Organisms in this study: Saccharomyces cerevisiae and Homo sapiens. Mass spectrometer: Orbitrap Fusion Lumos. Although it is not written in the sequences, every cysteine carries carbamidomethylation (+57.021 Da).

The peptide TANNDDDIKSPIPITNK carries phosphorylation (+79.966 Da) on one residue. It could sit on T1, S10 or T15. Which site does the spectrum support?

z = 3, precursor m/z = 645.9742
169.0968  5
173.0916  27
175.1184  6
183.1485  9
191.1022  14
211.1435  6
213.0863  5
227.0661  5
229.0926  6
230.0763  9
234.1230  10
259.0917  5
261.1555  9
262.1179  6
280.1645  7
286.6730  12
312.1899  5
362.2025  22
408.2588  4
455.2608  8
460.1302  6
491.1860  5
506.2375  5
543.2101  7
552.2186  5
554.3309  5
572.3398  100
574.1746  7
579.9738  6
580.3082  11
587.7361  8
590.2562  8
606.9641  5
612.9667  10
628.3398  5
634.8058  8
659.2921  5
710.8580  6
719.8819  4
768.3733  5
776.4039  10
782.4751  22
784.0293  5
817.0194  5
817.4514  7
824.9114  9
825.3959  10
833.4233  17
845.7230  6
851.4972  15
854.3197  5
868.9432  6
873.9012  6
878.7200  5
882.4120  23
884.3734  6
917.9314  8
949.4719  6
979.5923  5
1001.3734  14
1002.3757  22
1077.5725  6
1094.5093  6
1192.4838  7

Modification at S10 explains y3 at 362.2025, y5 at 572.3398 and y7 at 782.4751; modification at T15 does not. The evidence from y14(2+) at 825.3959, y15(2+) at 882.4120 and y16(2+) at 917.9314 fits S10 and not T1. So it is S10: TANNDDDIKS[+79.9663]PIPITNK.

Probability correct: 99%
Peak identities: 261.1555 y2, 362.2025 y3, 572.3398 y5, 286.6730 y5(2+), 782.4751 y7, 949.4719 y8, 1077.5725 y9, 710.8580 y12(2+), 768.3733 y13(2+), 825.3959 y14(2+), 882.4120 y15(2+), 917.9314 y16(2+), 173.0916 b2, 554.3309 y5-H2O, 851.4972 y8-H3PO4, 979.5923 y9-H3PO4, 776.4039 y14-H3PO4(2+), 833.4233 y15-H3PO4(2+), 873.9012 y15-NH3(2+), 868.9432 y16-H3PO4(2+), 183.1485 int. PI-CO, 211.1435 int. PI, 229.0926 int. NN, 230.0763 int. ND, 312.1899 int. PIT, 460.1302 int. NDDD, 506.2375 int. IKS[+79.9663]P